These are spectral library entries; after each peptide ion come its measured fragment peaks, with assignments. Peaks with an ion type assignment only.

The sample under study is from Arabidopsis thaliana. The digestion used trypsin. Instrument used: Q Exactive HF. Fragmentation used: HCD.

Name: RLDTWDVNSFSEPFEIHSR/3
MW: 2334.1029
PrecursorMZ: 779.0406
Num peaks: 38
102.056 5 imm. E
110.071 4 imm. H
120.081 46 imm. F
175.119 4 y1
184.071 4 NS-H2O internal
202.082 6 NS internal
207.113 5 SF-CO internal
214.118 4 VN internal
217.133 7 PF-CO internal
235.108 4 SF internal
245.129 5 PF internal
262.151 10 y2
374.171 6 EPF internal
385.222 7 b3
394.190 5 b6++
399.210 14 y3
443.232 57 y7++
486.265 4 b4
498.748 12 y8-H2O++
512.294 14 y4
535.257 21 b9-H2O++
544.263 18 b9++
551.270 4 y9++
641.337 17 y5
652.306 4 b11-H2O++
661.311 4 b11++
672.349 9 b5
787.374 41 b6
885.458 100 y7
1000.484 18 b8
1014.500 13 y8
1069.508 16 b9-H2O
1087.518 19 b9
1101.532 39 y9
1234.582 8 b10
1248.605 7 y10
1335.631 5 y11
1450.660 16 b12
Assignment confidence: firm

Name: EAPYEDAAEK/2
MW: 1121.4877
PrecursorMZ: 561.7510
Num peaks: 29
102.056 4 a1
129.102 6 y1-H2O
130.086 4 y1-NH3
136.076 2 imm. Y
147.113 9 y1
173.092 19 a2
183.076 8 b2-H2O
201.088 7 b2
233.128 28 PY-CO internal
258.144 3 y2-H2O
261.124 12 PY internal
276.155 5 y2
280.128 5 b3-H2O
293.112 1 YE internal
347.193 4 y3
390.165 8 PYE internal
418.230 13 y4
452.707 4 y8-H2O++
461.711 100 y8++
497.228 1 y9++
505.193 8 PYED internal
533.256 14 y5
576.230 3 PYEDA internal
644.293 4 y6-H2O
647.270 4 PYEDAA internal
662.299 31 y6
776.308 4 b7
825.363 37 y7
922.416 24 y8
Assignment confidence: firm

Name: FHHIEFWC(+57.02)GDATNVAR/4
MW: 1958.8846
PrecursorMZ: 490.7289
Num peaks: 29
102.055 31 imm. E
110.072 36 imm. H
120.081 86 imm. F
133.043 22 imm. C(cam)
159.092 82 imm. W
173.056 5 GD internal
175.119 74 y1
218.059 9 C(+57.02)G internal
243.135 6 IE internal
246.156 55 y2
280.660 6 y5++
285.134 48 b2
287.135 6 ATN internal
306.160 8 FW-CO internal
307.171 7 y6-H2O++
333.085 42 C(+57.02)GD internal
334.155 6 FW internal
345.223 41 y3
347.116 6 WC(+57.02) internal
422.193 32 b3
442.239 25 y4-NH3
459.267 100 y4
535.281 8 b4
560.316 38 y5
613.338 8 y6-H2O
631.355 22 y6
664.321 34 b5
811.385 24 b6
997.466 10 b7
Assignment confidence: firm